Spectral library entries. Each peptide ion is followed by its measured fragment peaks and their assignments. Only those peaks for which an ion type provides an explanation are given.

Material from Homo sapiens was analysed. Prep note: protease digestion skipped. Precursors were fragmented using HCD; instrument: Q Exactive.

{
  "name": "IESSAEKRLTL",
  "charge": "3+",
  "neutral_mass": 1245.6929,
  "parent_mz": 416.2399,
  "mzs": [102.06, 132.10, 215.14, 243.13, 459.28, 493.79, 502.79, 558.31, 567.31, 630.43, 759.47, 830.51],
  "intensities": [337, 421, 439, 190, 214, 115, 961, 568, 999, 139, 91, 106],
  "assignment": ["immonium E", "y(1)", "a(2)", "b(2)", "y(8) 2+", "y(9)-H2O 2+", "y(9) 2+", "b(10) 2+", "y(10) 2+", "y(5)", "y(6)", "y(7)"]
}
Certainty: very strong

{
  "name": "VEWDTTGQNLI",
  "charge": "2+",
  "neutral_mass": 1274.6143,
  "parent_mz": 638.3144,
  "mzs": [101.07, 102.06, 132.10, 159.09, 201.12, 229.12, 245.19, 300.13, 413.21, 530.22, 631.27, 714.30, 732.32, 899.39, 917.40, 1014.41, 1031.43],
  "intensities": [118, 111, 661, 298, 687, 999, 170, 98, 82, 90, 92, 95, 97, 91, 151, 94, 200],
  "assignment": ["immonium Q", "immonium E", "y(1)", "immonium W", "a(2)", "b(2)", "y(2)", "internal GQN", "internal GQNL", "b(4)", "b(5)", "b(6)-H2O", "b(6)", "b(8)-H2O", "b(8)", "b(9)-NH3", "b(9)"]
}
Certainty: very strong